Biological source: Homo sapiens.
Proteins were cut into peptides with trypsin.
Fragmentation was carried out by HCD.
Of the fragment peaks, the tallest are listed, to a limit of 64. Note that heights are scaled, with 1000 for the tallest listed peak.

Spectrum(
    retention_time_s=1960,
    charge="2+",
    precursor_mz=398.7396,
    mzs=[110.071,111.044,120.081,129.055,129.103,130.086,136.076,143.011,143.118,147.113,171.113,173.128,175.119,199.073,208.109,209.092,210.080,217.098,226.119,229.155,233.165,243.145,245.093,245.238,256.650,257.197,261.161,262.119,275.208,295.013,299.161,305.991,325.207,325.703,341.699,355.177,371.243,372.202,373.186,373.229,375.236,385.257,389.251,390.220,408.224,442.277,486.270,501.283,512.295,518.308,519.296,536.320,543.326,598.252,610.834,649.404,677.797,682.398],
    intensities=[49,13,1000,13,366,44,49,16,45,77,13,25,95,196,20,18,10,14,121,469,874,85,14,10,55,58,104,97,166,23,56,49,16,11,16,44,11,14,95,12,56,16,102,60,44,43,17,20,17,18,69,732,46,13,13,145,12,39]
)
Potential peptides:
1) FIFNKK, probability 99%
Formula: C40H61N9O8
Mass error: +0.4 ppm
Matched intensity: 67%
Bond coverage: 5 of 5
Taxon: Homo sapiens
Residues whose order the peaks leave open: none
Matched peaks: 120.081: immonium F | 129.103: y1-H2O+ | 130.086: y1-NH3+ | 147.113: y1+ | 233.165: a2+ | 243.145: NK internal | 257.197: y2-H2O+ | 261.161: b2+ | 262.119: FN internal | 275.208: y2+ | 325.207: y5++ | 371.243: y3-H2O+ | 389.251: y3+ | 518.308: y4-H2O+ | 519.296: y4-NH3+ | 536.320: y4+ | 649.404: y5+